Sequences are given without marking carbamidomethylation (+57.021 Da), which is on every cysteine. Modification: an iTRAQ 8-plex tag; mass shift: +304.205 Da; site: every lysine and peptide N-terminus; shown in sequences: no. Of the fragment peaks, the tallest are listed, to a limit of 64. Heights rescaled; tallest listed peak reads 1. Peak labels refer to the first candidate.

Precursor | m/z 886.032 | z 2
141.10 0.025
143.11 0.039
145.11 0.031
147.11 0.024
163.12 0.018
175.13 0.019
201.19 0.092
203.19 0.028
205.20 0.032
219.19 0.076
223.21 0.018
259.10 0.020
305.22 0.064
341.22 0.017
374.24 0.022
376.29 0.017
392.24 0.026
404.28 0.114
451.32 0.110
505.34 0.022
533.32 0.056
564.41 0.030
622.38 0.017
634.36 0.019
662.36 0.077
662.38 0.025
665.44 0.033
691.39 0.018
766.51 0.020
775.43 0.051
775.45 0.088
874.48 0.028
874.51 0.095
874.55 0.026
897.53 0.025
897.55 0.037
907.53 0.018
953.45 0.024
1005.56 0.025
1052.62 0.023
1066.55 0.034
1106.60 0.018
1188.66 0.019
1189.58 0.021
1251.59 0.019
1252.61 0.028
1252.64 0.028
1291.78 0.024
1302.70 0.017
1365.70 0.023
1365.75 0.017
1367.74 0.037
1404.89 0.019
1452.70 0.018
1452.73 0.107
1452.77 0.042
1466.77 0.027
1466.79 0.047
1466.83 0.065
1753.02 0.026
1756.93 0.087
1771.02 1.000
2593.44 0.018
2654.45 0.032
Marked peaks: 404.28 (b(1)) | 451.32 (y(1)) | 874.51 (b(5)) | 775.45 (b(4)) | 662.36 (b(3)) | 533.32 (b(2)) | 564.41 (y(2)) | 1005.56 (b(6)) | 897.53 (y(5)) | 505.34 (a(2)) | 766.51 (y(4)) | 634.36 (a(3)) | 1106.60 (b(7)) | 376.29 (a(1))
Top hit: VEELVMTTLK (0.99)
Mods: only the fixed ones
Bond coverage: 9 of 9
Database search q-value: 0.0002
Measured neutral mass: 1770.049 Da
Order not fixed by the main ion series: none

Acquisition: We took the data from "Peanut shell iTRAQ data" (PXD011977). The sample was obtained from Arachis hypogaea. Recorded for this sample: run type: fraction series; material: shell; extract: high-pH reversed-phase peptide fraction; itraq channels: mixed treatment conditions. The sample was digested using trypsin. Spectrometer: TripleTOF 5600.